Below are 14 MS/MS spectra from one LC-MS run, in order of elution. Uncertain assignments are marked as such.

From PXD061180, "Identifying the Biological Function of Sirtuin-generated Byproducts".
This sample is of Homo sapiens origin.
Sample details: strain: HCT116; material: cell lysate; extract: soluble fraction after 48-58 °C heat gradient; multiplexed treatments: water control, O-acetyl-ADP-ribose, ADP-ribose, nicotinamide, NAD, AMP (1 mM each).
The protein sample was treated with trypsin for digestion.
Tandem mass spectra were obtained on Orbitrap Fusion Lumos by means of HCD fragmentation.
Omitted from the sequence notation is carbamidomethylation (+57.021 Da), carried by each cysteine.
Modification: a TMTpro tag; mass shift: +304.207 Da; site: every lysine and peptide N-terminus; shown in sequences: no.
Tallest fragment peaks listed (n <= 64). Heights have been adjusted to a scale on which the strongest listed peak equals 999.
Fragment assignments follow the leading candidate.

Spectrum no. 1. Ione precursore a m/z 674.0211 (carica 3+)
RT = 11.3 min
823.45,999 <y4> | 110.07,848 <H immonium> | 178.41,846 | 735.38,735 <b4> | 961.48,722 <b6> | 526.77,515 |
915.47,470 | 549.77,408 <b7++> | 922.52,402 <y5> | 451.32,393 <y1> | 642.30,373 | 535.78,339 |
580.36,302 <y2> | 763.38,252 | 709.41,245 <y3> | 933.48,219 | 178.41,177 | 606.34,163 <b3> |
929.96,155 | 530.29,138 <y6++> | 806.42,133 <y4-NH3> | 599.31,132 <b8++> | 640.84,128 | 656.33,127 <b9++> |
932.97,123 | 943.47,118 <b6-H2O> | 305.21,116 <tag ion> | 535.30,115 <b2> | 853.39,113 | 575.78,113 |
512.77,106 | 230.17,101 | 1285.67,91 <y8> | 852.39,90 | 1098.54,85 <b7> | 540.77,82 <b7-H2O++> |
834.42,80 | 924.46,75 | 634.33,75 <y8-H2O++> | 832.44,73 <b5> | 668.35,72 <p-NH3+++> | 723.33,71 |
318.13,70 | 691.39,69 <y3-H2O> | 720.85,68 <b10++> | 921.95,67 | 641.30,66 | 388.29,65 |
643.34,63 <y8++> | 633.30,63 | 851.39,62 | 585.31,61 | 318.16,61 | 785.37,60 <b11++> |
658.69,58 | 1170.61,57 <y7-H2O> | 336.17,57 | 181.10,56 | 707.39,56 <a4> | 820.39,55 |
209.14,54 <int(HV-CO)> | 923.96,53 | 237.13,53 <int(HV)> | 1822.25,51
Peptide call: TEAEPT[+27.9949]HVNEEK
ID confidence: 0.90
Theoretical neutral mass: 2019.0406 Da | Bonds covered: 10 of 11 | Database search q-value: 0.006 | Protein: A-kinase anchor protein 12 (AKAP12, Q02952) | Taxon: Homo sapiens

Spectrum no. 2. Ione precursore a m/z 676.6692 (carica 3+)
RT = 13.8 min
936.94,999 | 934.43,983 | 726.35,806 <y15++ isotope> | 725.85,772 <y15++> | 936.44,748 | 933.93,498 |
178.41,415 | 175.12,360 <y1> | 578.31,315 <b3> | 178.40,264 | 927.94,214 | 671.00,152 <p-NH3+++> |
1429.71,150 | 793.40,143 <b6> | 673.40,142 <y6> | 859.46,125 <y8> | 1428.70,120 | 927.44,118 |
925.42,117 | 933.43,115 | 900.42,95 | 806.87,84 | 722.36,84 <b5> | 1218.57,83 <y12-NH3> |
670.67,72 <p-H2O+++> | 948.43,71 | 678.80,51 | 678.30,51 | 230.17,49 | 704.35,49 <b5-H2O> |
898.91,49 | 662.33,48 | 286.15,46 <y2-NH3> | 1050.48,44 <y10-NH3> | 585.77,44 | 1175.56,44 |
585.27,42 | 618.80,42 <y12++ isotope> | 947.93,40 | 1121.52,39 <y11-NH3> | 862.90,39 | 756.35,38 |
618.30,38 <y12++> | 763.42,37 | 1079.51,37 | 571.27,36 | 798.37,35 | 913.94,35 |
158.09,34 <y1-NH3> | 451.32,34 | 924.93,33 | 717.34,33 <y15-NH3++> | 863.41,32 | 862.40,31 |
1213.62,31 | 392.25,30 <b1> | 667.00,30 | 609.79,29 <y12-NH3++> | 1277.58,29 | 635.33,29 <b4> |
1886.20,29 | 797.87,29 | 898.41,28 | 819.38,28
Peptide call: SADGSAPAGEGEGVTLQR with a sodium ion in place of a proton (+21.982 Da) (unlocalised)
ID confidence: 0.40

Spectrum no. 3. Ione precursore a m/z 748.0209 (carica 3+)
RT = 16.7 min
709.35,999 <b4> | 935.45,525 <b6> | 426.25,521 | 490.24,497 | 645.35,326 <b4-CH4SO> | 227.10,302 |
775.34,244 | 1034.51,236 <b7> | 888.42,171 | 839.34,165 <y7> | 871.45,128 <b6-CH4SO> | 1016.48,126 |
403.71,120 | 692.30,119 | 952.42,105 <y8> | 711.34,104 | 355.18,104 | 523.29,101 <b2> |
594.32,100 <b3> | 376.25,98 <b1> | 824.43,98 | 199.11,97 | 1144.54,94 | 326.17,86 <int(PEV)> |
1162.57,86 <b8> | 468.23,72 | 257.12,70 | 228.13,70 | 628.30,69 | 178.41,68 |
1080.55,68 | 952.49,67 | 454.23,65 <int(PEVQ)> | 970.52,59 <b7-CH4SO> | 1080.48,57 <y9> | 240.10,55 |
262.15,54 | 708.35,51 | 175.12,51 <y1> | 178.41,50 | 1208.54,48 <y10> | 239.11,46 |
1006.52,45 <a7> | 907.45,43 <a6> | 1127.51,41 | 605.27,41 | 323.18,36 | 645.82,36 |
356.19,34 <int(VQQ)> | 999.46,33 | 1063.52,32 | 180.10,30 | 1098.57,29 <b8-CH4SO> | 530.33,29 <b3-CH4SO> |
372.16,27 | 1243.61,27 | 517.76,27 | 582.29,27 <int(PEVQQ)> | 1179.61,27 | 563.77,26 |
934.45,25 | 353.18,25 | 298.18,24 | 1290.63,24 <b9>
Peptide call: AM[+15.9949]ADPEVQQIMSDPAM[+31.9898]R
ID confidence: 0.45
Other possibilities: AM[+15.9949]ADPEVQQIM[+31.9898]SDPAMR 0.40
The peaks do not settle the modification site.
Protein: Stress-induced-phosphoprotein 1 (STIP1, P31948) | Taxon: Homo sapiens

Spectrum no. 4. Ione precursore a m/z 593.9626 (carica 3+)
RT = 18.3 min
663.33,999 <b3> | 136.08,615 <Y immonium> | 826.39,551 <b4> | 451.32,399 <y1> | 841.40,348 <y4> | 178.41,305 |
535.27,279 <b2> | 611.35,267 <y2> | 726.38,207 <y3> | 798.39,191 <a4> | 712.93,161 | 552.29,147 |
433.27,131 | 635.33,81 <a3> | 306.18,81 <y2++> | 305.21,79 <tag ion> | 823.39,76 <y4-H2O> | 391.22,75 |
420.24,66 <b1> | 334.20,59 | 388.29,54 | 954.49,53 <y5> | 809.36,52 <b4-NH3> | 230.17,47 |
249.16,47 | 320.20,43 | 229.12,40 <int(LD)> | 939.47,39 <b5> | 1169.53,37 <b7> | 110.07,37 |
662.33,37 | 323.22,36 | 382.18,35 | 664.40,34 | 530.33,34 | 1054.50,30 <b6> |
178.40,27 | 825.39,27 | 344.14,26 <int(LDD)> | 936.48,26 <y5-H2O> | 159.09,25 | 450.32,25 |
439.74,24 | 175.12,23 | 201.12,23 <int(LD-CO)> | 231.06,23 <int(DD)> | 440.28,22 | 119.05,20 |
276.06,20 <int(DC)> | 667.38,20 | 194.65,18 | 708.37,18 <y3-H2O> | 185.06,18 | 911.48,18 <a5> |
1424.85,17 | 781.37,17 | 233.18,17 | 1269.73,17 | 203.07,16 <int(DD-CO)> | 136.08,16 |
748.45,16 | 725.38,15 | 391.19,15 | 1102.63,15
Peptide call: DDQYLDDCK
ID confidence: 0.99
Theoretical neutral mass: 1778.8642 Da | Bonds covered: 8 of 8 | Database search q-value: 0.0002 | Protein: Mediator of RNA polymerase II transcription subunit 12 (MED12, Q93074) | Taxon: Homo sapiens

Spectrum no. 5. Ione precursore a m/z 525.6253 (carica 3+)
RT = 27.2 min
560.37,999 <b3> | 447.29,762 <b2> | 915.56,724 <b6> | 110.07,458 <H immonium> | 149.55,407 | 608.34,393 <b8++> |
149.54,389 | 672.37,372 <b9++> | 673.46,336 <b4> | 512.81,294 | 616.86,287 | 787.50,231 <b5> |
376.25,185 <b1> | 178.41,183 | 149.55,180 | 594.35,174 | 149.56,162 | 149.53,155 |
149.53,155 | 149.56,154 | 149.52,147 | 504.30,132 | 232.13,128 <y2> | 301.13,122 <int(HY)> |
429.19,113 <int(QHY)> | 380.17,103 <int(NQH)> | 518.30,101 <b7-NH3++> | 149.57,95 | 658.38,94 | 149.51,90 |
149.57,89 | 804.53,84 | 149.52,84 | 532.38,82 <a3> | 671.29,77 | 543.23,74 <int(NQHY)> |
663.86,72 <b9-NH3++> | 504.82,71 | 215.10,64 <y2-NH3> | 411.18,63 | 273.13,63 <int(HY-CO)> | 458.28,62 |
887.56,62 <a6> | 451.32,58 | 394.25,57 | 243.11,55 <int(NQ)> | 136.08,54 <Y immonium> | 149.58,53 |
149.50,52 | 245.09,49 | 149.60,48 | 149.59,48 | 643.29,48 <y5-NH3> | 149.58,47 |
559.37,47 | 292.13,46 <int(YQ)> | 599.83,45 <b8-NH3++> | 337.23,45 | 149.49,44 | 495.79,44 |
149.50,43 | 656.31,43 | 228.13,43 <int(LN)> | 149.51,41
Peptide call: AALLNQHYQVN
ID confidence: 0.99
Theoretical neutral mass: 1573.8537 Da | Bonds covered: 8 of 10 | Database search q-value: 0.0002 | Protein: Bifunctional glutamate/proline--tRNA ligase (EPRS1, P07814) | Taxon: Homo sapiens

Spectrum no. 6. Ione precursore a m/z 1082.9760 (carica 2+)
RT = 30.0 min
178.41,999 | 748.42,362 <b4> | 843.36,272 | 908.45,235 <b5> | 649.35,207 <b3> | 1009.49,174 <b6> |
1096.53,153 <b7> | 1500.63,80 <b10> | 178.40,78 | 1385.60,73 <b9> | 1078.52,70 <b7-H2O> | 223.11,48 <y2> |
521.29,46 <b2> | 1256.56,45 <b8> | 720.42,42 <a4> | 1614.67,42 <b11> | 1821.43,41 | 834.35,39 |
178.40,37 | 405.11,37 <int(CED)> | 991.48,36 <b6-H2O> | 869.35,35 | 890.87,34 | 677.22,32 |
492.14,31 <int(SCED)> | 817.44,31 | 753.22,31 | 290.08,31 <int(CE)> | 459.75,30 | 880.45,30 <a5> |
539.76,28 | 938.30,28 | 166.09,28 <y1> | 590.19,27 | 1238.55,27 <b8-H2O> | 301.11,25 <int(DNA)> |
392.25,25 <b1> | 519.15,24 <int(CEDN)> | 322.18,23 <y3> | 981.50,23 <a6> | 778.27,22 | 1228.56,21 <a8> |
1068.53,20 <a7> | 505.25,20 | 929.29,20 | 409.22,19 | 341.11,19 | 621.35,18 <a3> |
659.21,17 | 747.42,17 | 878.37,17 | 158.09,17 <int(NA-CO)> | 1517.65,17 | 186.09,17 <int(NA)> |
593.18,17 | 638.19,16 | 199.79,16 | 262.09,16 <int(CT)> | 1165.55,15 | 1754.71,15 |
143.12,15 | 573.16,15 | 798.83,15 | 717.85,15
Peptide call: SEQVCTSCEDNASAVGF
ID confidence: 0.99
Theoretical neutral mass: 2163.9373 Da | Bonds covered: 14 of 16 | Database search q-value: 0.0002 | Protein: E3 ubiquitin-protein ligase TRIM33 (TRIM33, Q9UPN9) | Taxon: Homo sapiens

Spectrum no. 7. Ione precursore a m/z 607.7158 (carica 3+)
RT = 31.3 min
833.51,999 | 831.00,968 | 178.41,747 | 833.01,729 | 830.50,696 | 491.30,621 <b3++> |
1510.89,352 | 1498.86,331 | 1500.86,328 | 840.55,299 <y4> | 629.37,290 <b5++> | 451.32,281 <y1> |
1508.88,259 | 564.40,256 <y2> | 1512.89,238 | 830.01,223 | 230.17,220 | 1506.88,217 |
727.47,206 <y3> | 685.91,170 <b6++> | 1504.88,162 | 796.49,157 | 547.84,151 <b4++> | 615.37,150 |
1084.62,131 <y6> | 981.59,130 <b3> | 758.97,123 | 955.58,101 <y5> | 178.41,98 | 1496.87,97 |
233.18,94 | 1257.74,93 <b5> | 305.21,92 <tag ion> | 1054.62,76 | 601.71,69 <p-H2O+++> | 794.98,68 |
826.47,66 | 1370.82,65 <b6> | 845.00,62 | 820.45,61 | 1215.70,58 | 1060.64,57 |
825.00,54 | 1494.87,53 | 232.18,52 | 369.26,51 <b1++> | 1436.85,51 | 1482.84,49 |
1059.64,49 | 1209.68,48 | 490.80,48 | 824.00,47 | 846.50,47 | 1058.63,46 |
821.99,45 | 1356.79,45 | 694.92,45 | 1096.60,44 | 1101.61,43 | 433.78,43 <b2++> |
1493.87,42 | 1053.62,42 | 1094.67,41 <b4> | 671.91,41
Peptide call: KEDLYLK
ID confidence: 0.99
Theoretical neutral mass: 1820.1229 Da | Bonds covered: 6 of 6 | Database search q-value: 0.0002 | Protein: Elongation factor 2 (EEF2, P13639) | Taxon: Homo sapiens

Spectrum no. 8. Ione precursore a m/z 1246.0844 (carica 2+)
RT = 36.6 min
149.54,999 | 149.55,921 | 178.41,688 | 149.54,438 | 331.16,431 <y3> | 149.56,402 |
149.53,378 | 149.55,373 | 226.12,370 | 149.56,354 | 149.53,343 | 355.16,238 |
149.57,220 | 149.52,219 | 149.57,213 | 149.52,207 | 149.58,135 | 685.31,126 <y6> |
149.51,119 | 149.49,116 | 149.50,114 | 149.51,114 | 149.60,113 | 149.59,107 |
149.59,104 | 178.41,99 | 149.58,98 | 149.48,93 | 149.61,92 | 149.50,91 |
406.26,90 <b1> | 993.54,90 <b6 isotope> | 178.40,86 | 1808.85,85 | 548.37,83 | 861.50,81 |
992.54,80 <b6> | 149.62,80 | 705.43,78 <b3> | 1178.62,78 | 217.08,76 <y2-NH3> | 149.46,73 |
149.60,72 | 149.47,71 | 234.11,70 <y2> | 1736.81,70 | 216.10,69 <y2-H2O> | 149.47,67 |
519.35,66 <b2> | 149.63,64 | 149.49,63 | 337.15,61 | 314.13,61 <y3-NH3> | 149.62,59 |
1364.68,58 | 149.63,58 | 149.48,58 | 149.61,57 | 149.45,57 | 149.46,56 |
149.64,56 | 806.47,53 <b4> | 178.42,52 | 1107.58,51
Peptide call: TLWTADNAGEEGGEAPQEPQS
ID confidence: 0.75

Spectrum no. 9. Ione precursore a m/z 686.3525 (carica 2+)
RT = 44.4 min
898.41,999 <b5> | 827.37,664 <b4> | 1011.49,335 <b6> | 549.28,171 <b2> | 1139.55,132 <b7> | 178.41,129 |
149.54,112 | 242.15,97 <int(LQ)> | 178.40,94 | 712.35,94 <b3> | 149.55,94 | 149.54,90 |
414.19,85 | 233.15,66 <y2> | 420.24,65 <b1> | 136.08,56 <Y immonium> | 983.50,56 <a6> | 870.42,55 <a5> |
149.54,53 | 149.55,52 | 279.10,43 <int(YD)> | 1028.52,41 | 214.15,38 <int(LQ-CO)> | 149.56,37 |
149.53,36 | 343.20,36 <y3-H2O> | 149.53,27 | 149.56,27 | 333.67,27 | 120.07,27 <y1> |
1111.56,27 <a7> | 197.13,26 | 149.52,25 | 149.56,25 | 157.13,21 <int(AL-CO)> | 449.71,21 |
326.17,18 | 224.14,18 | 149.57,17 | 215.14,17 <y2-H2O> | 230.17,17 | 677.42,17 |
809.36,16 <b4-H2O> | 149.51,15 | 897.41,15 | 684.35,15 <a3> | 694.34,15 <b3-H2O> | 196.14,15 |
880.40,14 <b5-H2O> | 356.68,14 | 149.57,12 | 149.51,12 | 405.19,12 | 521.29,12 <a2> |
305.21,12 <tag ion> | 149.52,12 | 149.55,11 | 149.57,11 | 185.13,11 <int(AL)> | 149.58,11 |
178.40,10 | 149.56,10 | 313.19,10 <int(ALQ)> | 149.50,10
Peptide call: DEYDALQIT
ID confidence: 0.99
Theoretical neutral mass: 1370.6890 Da | Bonds covered: 8 of 8 | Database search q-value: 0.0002 | Protein: Autophagy-related protein 16-1 (ATG16L1, Q676U5) | Taxon: Homo sapiens

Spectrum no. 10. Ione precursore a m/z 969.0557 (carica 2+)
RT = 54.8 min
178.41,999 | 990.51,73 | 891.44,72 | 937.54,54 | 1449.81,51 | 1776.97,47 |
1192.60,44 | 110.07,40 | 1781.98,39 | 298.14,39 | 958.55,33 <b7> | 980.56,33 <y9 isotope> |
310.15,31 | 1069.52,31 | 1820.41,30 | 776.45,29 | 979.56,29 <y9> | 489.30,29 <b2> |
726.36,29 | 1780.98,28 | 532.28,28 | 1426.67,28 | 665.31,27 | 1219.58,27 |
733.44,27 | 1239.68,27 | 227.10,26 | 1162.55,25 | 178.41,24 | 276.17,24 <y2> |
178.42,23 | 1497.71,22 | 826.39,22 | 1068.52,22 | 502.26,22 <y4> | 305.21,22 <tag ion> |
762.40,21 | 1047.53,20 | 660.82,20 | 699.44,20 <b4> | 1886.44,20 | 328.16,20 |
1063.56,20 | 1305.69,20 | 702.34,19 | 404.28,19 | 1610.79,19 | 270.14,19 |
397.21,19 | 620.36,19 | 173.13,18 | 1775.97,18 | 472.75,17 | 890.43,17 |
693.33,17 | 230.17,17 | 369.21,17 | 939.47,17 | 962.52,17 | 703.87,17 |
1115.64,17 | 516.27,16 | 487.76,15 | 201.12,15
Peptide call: PSPISATPPALVPETR
ID confidence: 0.65

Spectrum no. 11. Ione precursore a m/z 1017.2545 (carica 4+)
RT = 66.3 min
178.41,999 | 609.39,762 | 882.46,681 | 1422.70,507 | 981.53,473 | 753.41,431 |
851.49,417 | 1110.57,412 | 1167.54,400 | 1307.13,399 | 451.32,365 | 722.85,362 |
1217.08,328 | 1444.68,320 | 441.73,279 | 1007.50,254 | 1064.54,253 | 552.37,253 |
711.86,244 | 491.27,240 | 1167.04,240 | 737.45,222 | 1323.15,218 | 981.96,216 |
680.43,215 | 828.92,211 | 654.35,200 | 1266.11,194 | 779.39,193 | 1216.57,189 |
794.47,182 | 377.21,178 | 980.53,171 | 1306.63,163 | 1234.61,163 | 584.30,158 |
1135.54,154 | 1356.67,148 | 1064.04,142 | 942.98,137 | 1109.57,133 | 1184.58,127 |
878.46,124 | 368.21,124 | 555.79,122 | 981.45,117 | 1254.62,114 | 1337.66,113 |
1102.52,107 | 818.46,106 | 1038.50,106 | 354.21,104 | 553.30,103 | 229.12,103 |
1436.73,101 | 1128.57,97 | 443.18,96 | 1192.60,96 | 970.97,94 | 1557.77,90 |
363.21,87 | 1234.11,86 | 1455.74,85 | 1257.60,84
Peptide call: unknown

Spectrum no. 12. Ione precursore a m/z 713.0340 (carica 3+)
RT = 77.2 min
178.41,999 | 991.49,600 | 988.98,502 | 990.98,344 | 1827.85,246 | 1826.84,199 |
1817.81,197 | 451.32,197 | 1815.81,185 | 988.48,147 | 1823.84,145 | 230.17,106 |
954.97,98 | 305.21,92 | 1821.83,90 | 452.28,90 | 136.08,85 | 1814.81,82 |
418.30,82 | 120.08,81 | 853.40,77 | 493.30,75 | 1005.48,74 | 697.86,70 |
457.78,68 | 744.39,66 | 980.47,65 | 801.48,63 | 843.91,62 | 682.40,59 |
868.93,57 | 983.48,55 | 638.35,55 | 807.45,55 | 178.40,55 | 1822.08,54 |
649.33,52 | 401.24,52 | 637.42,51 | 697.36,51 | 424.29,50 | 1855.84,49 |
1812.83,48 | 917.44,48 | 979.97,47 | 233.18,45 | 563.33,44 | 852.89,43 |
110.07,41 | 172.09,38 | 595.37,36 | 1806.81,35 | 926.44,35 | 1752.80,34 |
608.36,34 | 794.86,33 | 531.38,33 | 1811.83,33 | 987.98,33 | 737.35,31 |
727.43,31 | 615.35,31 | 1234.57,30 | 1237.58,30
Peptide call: no confident match

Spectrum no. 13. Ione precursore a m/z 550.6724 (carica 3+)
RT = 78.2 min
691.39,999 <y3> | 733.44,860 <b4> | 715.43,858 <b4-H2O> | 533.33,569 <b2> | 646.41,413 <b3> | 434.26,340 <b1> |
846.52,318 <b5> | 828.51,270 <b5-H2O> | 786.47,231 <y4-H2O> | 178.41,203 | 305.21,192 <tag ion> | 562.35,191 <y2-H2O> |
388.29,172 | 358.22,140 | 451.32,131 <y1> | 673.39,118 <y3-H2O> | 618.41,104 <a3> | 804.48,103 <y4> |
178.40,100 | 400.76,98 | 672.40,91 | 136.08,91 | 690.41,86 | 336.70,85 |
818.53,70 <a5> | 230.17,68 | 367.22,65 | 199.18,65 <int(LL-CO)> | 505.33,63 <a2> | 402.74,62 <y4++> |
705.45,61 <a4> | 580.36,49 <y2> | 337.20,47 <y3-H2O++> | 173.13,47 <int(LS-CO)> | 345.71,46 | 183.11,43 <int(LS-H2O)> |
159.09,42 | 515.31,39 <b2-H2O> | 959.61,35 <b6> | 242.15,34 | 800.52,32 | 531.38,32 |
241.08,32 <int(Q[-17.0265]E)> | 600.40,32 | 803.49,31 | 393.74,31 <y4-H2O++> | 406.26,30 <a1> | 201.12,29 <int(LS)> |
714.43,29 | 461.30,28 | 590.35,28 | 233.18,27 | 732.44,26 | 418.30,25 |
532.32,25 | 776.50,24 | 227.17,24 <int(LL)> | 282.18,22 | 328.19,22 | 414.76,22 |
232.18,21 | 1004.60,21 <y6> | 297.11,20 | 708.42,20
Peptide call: EVLSLLQ[-17.0265]EK
ID confidence: 0.75

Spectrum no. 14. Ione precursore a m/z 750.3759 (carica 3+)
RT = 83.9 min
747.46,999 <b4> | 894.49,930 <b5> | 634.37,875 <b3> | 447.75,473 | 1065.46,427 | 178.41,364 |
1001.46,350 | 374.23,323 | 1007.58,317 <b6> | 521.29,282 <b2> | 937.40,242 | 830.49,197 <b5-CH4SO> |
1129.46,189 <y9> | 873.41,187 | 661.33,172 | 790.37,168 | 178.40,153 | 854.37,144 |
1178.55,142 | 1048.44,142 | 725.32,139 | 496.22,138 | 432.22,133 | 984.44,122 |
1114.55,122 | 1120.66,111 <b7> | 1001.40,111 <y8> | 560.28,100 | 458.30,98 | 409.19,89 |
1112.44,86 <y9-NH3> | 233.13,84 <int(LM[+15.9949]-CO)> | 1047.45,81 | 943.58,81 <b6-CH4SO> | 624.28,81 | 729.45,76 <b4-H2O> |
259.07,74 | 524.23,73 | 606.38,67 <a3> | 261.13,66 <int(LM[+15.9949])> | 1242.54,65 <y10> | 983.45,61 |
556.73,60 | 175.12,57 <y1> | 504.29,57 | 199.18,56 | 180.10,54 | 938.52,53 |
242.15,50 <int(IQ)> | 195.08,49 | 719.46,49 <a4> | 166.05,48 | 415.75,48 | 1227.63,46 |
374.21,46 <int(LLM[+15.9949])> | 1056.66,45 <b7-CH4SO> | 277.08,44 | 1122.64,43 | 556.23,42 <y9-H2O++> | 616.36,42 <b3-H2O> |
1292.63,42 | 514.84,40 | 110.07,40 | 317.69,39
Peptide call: SELLM[+15.9949]IIQMETQSSM[+31.9898]R
ID confidence: 0.50
Other possibilities: SELLM[+15.9949]IIQM[+31.9898]ETQSSMR 0.35
The peaks do not settle the modification site.
Protein: Importin-5 (IPO5, O00410) | Taxon: Homo sapiens